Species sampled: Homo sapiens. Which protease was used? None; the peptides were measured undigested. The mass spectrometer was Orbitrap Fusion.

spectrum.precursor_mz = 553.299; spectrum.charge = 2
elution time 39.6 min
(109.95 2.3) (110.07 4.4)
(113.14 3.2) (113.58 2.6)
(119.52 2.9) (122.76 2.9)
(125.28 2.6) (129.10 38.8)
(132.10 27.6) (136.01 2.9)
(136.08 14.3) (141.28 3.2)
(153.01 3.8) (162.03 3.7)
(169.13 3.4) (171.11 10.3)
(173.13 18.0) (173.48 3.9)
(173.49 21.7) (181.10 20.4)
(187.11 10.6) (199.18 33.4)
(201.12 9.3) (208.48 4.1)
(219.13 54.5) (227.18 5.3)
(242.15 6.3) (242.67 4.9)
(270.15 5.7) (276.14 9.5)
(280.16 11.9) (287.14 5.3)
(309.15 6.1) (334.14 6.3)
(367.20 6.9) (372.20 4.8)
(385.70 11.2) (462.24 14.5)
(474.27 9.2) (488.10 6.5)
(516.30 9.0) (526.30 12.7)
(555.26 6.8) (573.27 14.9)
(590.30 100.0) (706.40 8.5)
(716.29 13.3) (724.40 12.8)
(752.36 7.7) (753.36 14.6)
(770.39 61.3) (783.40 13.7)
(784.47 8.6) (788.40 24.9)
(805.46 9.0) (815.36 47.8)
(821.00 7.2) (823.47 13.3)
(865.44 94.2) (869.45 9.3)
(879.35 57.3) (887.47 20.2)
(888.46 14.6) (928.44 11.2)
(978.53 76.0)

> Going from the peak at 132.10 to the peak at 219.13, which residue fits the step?
The two peaks differ by 87.03; this matches serine (S), residue mass 87.03.

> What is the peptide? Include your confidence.
KM[Oxidation]SVQPTVSL
Confidence: high, 99%
Also possible: none

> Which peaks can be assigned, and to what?
b5 = 590.30 | b7-18 = 770.39 | y2 = 219.13 | y1 = 132.10 | b7 = 788.40 | b8 = 887.47 | b5-17 = 573.27 | b4 = 462.24 | b8-64 = 823.47 | b7-64 = 724.40 | b5-64 = 526.30 | b7-18^2 = 385.70 | b2 = 276.14 | y2-18 = 201.12 | b8-18 = 869.45 | y5 = 516.30 | internal-M[Oxidation]SV = 334.14 | b5-17^2 = 287.14

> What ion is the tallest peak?
The peak at m/z 590.30 is b5: the first 5 residues (KMSVQ), charge 1+.